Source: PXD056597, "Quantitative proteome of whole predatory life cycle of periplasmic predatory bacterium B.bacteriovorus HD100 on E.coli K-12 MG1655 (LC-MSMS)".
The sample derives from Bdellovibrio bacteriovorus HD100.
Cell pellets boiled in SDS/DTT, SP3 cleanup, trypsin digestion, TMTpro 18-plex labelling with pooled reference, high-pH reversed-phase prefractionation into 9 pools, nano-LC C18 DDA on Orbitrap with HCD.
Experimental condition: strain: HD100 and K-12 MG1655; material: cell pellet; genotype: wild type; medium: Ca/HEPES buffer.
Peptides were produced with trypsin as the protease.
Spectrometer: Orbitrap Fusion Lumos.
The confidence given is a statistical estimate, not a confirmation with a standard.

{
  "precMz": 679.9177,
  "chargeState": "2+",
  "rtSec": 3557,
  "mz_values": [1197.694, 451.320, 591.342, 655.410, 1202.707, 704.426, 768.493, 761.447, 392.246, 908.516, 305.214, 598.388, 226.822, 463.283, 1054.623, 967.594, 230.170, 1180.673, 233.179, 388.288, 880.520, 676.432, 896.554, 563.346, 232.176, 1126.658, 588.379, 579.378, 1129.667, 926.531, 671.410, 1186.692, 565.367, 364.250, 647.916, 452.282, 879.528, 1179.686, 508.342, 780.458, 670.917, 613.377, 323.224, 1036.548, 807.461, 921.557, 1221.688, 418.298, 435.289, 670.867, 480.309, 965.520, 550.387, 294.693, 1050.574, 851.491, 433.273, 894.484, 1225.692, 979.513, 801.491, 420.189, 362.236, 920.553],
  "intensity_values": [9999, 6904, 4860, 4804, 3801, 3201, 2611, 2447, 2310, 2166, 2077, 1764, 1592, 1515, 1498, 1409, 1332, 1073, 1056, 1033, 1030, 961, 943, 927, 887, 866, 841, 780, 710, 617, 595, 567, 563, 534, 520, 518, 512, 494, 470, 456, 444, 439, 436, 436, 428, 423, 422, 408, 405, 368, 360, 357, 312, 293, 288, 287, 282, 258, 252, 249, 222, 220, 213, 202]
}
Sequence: [TMTpro]-SAQLGFK[TMTpro] - 99%
Modifications: a TMTpro tag on the N-terminus and a TMTpro tag on K7
Calculated monoisotopic mass: 1357.8215 Da
Precursor error: -0.5 ppm
Share of listed intensity explained: 54%
Species: Bdellovibrio bacteriovorus
Precursor neutral mass: 1357.821 Da
Order not shown by the fragments: none
Explained peaks: 451.32 (y1), 598.39 (y2), 655.41 (y3), 768.49 (y4), 896.55 (y5), 967.59 (y6), 392.25 (b1), 463.28 (b2), 591.34 (b3), 704.43 (b4), 761.45 (b5), 908.52 (b6), 879.53 (y5-NH3), 364.25 (a1), 435.29 (a2), 563.35 (a3), 676.43 (a4), 880.52 (a6), 670.92 (p-H2O(2+)), 671.41 (p-NH3(2+)), 305.21 (tag ion)